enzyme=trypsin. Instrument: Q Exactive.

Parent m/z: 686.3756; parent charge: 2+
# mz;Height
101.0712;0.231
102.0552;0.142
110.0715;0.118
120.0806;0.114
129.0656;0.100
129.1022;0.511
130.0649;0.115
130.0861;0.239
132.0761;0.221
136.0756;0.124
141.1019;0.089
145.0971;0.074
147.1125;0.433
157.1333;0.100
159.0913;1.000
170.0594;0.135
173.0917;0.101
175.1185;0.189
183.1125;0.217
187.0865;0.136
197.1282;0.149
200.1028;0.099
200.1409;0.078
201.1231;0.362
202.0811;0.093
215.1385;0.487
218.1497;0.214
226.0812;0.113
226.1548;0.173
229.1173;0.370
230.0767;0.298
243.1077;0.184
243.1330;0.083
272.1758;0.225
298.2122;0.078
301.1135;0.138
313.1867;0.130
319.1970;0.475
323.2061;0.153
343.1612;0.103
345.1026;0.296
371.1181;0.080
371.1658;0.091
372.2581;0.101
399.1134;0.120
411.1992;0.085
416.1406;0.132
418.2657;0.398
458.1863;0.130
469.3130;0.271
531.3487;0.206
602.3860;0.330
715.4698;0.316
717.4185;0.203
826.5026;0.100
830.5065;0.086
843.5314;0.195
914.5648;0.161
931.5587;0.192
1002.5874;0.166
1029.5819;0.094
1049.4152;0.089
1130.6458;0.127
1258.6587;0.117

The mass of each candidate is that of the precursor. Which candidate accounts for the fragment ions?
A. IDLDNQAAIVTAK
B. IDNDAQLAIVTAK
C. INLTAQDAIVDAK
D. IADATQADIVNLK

Which one? B, IDNDAQLAIVTAK. Matched b and y ions per candidate: 8 for A, 14 for B, 3 for C and 2 for D.

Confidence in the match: very strong, 99%
Explained peaks:
101.0712	immonium Q
129.1022	y1-H2O
130.0861	y1-NH3
147.1125	y1
200.1409	y2-H2O
201.1231	a2
218.1497	y2
229.1173	b2
298.2122	int. LAI
301.1135	int. NDA
313.1867	int. AQL
319.1970	y3
343.1612	b3
345.1026	int. DND
416.1406	int. DNDA
418.2657	y4
458.1863	b4
531.3487	y5
602.3860	y6
715.4698	y7
826.5026	y8-NH3
843.5314	y8
914.5648	y9
1029.5819	y10
1258.6587	y12